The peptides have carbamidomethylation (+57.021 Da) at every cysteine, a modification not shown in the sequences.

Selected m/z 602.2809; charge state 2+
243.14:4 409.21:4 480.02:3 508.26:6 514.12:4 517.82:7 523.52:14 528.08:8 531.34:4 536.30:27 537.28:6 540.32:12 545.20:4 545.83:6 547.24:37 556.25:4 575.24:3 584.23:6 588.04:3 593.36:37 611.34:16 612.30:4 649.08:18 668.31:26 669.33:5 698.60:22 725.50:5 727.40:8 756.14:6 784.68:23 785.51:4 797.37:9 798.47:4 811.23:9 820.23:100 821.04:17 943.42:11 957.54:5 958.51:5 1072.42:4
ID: DYQEGPPGVEI - very strong, 99%
Elemental formula: C53H78N12O20
Monoisotopic mass: 1202.5455 Da
Mass error: +1.4 ppm
Intensity explained: 32%
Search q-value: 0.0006
Source protein: Inter-alpha-trypsin inhibitor heavy chain H4 (ITIH4, Q14624)
Protein positions: 913-923
Protein's organism: Homo sapiens
Termini: one end was not made by the enzyme
Residues the ladder does not order: D1-Q3, P6-V9
What each peak is:
243.14 4 y2-H2O
409.21 4 n/a
480.02 3 n/a
508.26 6 a4
514.12 4 n/a
517.82 7 n/a
523.52 14 n/a
528.08 8 n/a
531.34 4 n/a
536.30 27 b4
537.28 6 b4 iso1
540.32 12 n/a
545.20 4 n/a
545.83 6 n/a
547.24 37 n/a
556.25 4 n/a
575.24 3 b5-H2O
584.23 6 n/a
588.04 3 n/a
593.36 37 prec-H2O++
611.34 16 y6
612.30 4 y6 iso1
649.08 18 n/a
668.31 26 y7
669.33 5 y7 iso1
698.60 22 n/a
725.50 5 n/a
727.40 8 n/a
756.14 6 n/a
784.68 23 n/a
785.51 4 n/a
797.37 9 y8
798.47 4 y8 iso1
811.23 9 n/a
820.23 100 n/a
821.04 17 n/a
943.42 11 b9
957.54 5 n/a
958.51 5 n/a
1072.42 4 b10

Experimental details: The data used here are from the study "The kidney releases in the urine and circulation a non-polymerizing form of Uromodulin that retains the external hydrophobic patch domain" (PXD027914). Species sampled: Homo sapiens. Sample conditions: method: Orbitrap Fusion Lumos, chymotrypsin digest, CID. Digestion of the proteins employed chymotrypsin. Ions fragmented via CID. Low-resolution MS/MS; allow 0.5 m/z on fragment masses.